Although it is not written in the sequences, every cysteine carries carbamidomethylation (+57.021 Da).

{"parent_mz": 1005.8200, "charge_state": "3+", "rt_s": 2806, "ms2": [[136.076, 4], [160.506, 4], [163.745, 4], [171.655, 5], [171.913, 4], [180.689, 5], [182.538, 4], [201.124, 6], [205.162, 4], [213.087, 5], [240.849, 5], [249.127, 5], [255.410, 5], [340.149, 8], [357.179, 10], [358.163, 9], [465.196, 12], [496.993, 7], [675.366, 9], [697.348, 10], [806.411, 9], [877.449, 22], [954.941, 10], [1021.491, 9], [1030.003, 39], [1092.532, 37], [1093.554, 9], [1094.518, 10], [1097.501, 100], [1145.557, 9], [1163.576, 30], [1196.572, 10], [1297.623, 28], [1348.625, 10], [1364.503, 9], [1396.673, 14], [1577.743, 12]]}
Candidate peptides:
1) EVELNELEPEKQPMNAASGAAMSLAGAEK with an M+1 precursor | high
2) EVELN[+0.9840]ELEPEKQPMNAASGAAMSLAGAEK | very low
Either deamidation, or the instrument picked a heavier isotope.
Chemical formula: C126H208N34O47S2 | Share of listed intensity explained: 48% | Species: Homo sapiens | Precursor neutral mass: 3014.438 Da (M+1 peak) | Residues the ladder does not order: E1-E3, L4-L7, P9-A16, S18-A20, S23-K29
Fragment ions, assuming the first: 1030.00 [y(21)++]; 1092.53 [y(12)]; 1163.58 [y(13)]; 1297.62 [b(25)-NH3++]; 877.45 [y(9)]; 357.18 [internal ELN]; 1094.52 [y(22)++]; 1021.49 [y(21)-NH3++]; 358.16 [b(3)]; 675.37 [y(7)]; 806.41 [y(8)]; 1145.56 [y(13)-H2O]; 340.15 [b(3)-H2O]; 201.12 [a(2)]

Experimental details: The sample under study is from Homo sapiens. Proteolysis was carried out with trypsin. Fragmentation was carried out by HCD.